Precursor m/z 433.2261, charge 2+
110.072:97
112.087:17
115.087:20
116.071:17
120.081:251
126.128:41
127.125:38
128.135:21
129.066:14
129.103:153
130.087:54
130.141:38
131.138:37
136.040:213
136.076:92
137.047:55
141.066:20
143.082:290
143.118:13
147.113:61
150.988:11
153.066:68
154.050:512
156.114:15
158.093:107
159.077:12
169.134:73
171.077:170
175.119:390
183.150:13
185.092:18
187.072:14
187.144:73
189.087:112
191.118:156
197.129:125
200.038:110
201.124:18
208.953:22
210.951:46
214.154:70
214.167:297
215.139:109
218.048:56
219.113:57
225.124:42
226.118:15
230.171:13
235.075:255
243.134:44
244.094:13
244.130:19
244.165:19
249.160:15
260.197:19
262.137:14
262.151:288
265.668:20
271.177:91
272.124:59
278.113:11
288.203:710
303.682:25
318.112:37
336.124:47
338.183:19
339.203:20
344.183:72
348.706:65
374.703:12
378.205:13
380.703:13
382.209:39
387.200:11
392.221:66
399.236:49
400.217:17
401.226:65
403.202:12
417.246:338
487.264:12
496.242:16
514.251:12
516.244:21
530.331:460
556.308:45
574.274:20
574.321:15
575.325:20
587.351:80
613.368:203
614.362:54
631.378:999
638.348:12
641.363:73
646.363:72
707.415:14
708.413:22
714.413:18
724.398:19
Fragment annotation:
ion	m/z
y1	175.119
y2	288.203
y3	417.246
y4	530.331
y4++	265.668
y5	631.378
b2	235.075
b3	336.124
y1-NH3	158.093
y2-NH3	271.177
y3-H2O	399.236
y3-NH3	400.217
y5-H2O	613.368
y6-CH4SO	714.413
y6-H2O++	380.703
b2-CH4SO	171.077
b3-CH4SO	272.124
b3-H2O	318.112
b5-CH4SO	514.251
precursor-CH4SO++	401.226
TI-CO internal	187.144
TI-H2O internal	197.129
TI internal	215.139
IE-H2O internal	225.124
IE internal	243.134
TIE internal	344.183
R-NH3 immonium	112.087
Call: SM[+15.9949]TIEIR (tentative, 50%); or SM[+15.9949]TLEIR (tentative, 50%)
The I/L forms fit the peaks equally well.
Neutral mass: 864.438 Da

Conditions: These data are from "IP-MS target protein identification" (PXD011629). Conditions of this sample: material: SDS-PAGE gel band of immunoprecipitate; treatment: immunoprecipitation with monoclonal antibody; extract: antibody pull-down, in-gel digest. The sample was digested using trypsin. Fragmentation | HCD.